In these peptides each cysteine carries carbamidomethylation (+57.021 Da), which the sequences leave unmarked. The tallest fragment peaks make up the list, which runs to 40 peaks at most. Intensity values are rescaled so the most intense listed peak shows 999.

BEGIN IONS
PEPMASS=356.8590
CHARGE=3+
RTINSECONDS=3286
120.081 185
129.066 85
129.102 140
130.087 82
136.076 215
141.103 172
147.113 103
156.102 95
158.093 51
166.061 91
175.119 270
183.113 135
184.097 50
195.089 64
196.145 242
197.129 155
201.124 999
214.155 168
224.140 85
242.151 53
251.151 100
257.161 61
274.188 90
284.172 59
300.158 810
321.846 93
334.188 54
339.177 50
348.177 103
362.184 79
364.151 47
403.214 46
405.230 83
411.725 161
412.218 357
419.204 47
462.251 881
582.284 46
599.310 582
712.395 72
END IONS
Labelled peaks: 175.119 is y1, 274.188 is y2, 405.230 is y3, 462.251 is y4, 599.310 is y5, 300.158 is y5^2, 712.395 is y6, 158.093 is y1-NH3, 257.161 is y2-NH3, 582.284 is y5-NH3, 412.218 is y7-NH3^2, 201.124 is a2, 195.089 is internal-HG, 214.155 is internal-LQ-CO, 242.151 is internal-LQ, 251.151 is internal-IH
Plausible peptides:
#1 DLQIHGMVR (prob. 99%)
Precursor mass error: +0.5 ppm
Share of listed intensity explained: 65%
Bonds covered: 6 of 8
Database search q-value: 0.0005
Measured neutral mass: 1067.555 Da

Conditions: Material from Bombyx mori was analysed. Enzyme used for proteolysis: trypsin. Spectra were acquired by HCD fragmentation; the instrument was Orbitrap Exploris 480.